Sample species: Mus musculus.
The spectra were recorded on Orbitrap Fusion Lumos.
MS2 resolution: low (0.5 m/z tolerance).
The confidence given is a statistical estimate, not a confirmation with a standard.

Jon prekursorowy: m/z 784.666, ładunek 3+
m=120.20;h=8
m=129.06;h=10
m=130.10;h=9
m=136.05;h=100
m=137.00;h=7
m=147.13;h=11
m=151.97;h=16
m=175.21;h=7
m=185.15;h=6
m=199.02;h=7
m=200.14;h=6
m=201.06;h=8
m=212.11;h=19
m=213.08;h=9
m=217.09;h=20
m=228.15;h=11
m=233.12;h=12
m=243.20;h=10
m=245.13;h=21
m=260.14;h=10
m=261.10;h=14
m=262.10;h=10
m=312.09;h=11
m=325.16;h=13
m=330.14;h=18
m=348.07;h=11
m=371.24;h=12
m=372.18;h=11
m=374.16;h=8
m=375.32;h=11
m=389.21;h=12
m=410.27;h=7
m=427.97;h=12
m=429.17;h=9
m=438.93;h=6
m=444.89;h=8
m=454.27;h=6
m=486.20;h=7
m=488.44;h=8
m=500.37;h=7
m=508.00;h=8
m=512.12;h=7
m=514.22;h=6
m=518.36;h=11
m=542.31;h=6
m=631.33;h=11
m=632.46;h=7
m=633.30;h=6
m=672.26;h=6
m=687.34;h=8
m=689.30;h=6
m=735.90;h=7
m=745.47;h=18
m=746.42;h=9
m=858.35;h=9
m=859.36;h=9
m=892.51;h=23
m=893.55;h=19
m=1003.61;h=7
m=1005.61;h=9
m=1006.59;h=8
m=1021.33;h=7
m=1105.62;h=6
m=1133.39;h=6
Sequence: DEEADS[Phospho]DNYEVLFNLEELK, 90%; else DEEADSDNY[Phospho]EVLFNLEELK, 10%
Too few site-determining ions to place the modification firmly.
Elemental formula: C98H147N22O43P
Calculated monoisotopic mass: 2350.9730 Da
Backbone bonds with an ion: 10 of 18
Source protein: Prolyl endopeptidase-like (Prepl, Q8C167)
Protein positions: 132-150
Organism: Mus musculus
Precursor neutral mass: 2350.976 Da
Residues the ladder does not order: D1-E2, A4-V11
Annotation for the first candidate: 147.13: y1, 260.14: y2, 389.21: y3, 518.36: y4, 631.33: y5, 745.47: y6, 892.51: y7, 1005.61: y8, 245.13: b2, 374.16: b3, 129.06: y1-18, 243.20: y2-17, 371.24: y3-18, 500.37: y4-18, 858.35: b8-98, 1021.33: b9-98, 217.09: a2, 120.20: immonium F, 136.05: immonium Y, 746.42: y6 isotope, 1006.59: y8 isotope